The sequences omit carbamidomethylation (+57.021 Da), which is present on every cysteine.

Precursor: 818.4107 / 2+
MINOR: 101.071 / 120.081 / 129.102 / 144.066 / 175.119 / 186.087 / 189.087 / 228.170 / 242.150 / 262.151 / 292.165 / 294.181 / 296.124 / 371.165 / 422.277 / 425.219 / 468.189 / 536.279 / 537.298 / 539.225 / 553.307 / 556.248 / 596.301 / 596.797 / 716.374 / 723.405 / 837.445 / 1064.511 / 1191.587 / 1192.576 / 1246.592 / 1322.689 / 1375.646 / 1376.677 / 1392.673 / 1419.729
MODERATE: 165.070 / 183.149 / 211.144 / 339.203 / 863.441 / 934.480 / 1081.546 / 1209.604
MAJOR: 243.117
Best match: DTPLQFAFYKYSR
How sure: high
Not ruled out: -
Mods: none
Share of listed intensity explained: 37%
Measured neutral mass: 1634.807 Da
Peaks accounted for:
- 101.071: Q immonium
- 120.081: F immonium
- 175.119: y1
- 189.087: a2
- 262.151: y2
- 296.124: b3-H2O
- 339.203: int. PLQ
- 536.279: y4-NH3
- 553.307: y4
- 596.301: y9-H2O 2+
- 596.797: y9-NH3 2+
- 716.374: y5
- 863.441: y6
- 934.480: y7
- 1064.511: y8-NH3
- 1081.546: y8
- 1191.587: y9-H2O
- 1192.576: y9-NH3
- 1209.604: y9
- 1322.689: y10
- 1419.729: y11

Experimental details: Conditions of this sample: run type: standard. How were the ions fragmented? By HCD. The peptides are synthetic standards.